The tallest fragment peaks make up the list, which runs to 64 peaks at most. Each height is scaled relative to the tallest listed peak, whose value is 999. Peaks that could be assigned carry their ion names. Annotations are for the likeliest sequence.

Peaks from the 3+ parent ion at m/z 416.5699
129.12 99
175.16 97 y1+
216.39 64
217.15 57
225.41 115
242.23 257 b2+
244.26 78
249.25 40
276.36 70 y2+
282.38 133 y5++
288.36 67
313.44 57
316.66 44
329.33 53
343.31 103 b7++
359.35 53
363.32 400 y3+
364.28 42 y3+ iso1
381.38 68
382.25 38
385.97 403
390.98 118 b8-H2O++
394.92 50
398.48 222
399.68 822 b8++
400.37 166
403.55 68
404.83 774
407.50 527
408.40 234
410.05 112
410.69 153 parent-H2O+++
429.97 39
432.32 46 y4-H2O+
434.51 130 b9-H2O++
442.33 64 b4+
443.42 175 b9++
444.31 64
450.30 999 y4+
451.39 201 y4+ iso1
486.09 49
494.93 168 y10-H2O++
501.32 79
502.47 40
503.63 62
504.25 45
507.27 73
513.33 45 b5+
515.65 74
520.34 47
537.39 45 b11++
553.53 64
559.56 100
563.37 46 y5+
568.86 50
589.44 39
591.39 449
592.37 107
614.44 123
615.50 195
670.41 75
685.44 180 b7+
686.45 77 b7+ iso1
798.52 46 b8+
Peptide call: LKVTAGDLSSTR
Match confidence: 0.99
PTMs: none | Molecular formula: C52H94N16O19 | Error: -0.2 ppm | Explained intensity: 46% | Cleavages seen: 8 of 11 | Precursor neutral mass: 1246.688 Da | Order not fixed by the main ion series: L1-K2, V3-T4, G6-D7

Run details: The study's record names Bathymodiolus thermophilus and Bathymodiolus azoricus. The sample: material: gill tissue. The sample was digested using trypsin. Fragment m/z values are accurate only to about 0.5.